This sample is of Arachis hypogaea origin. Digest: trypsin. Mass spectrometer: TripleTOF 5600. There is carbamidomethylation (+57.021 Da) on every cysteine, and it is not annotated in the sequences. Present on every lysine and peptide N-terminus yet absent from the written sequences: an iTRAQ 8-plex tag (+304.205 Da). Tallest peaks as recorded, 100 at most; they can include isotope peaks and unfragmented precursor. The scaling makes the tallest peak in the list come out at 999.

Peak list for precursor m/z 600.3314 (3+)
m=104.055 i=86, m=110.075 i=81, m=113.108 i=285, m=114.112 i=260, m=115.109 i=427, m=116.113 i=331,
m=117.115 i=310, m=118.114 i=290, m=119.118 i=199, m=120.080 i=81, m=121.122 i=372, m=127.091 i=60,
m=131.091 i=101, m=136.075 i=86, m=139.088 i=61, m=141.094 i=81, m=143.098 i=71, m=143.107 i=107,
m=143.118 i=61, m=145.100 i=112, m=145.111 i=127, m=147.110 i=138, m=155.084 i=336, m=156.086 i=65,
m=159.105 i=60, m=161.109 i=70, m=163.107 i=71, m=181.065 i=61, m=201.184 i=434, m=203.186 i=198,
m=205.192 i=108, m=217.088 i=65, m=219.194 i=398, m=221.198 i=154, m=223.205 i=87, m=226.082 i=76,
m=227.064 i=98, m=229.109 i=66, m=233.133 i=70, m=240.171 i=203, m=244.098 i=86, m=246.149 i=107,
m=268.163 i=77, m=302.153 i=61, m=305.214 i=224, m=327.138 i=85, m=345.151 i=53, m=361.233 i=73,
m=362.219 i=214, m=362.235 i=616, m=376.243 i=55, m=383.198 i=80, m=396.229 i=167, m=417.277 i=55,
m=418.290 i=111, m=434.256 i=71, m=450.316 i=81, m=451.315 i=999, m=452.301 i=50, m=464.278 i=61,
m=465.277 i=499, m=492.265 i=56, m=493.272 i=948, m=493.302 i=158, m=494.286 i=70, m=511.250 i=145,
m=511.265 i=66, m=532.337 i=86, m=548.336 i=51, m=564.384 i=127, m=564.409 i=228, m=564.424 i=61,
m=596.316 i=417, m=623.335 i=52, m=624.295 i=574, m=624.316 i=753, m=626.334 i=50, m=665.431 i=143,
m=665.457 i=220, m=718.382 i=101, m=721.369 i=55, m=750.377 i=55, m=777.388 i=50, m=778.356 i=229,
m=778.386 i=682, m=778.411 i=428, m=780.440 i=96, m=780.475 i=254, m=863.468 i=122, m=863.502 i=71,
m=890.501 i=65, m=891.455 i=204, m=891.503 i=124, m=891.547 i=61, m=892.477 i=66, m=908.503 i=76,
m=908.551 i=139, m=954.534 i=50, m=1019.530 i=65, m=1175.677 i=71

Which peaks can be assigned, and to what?
451.315: y1 +K, 564.409: y2 +L, 665.457: y3 +T, 780.475: y4 +D, 908.551: y5 +Q, 1175.677: y8 +PGI, 362.235: b1 +G, 493.272: b2 +M, 624.316: b3 +M, 721.369: b4 +P, 778.386: b5 +G, 1019.530: b7 +IQ, 891.503: y5-NH3, 465.277: a2, 596.316: a3, 511.250: int PGIQD, 104.055: immonium M, 305.214: cleaved tag, 113.108: reporter, 114.112: reporter, 115.109: reporter, 116.113: reporter, 117.115: reporter, 118.114: reporter, 119.118: reporter, 121.122: reporter

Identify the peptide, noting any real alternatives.
GMMPGIQDTLK 99%

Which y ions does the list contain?
y1, y2, y3, y4, y5 and y8.

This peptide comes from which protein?
Ferredoxin--NADP reductase, chloroplastic (Ahy_B04g069861, A0A444ZDS3), residues 339 to 349 (other genes whose proteins hold it: 5).

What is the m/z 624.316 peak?
The signal at m/z 624.316 is annotated b3: the first 3 residues (GMM), charge 1+.

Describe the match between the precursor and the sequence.
-12.1 ppm, based on a calculated m/z of 600.3387.